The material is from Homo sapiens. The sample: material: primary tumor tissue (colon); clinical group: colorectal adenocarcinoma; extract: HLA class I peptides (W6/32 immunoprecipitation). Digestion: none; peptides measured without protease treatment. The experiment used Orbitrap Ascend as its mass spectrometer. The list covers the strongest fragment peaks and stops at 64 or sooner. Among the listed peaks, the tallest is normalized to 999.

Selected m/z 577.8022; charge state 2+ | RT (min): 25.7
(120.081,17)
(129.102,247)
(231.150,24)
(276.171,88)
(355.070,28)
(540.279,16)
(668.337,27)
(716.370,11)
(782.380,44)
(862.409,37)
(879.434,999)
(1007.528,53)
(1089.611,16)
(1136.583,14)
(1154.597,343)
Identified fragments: immonium F = 120.08, b2 = 276.17, y4 = 540.28, y5 = 668.34, b6 = 716.37, y6 = 782.38, y7-17 = 862.41, y7 = 879.43, y8 = 1007.53, prec = 1154.60
Match: FKPNQTRTY
Confidence: secure, 99%
Modified residues: none
Molecular formula: C52H79N15O15
Error: +1.6 ppm
Cleavages seen: 6 of 8
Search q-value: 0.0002
Neutral mass: 1153.590 Da
Stretches of unproven order: R7-Y9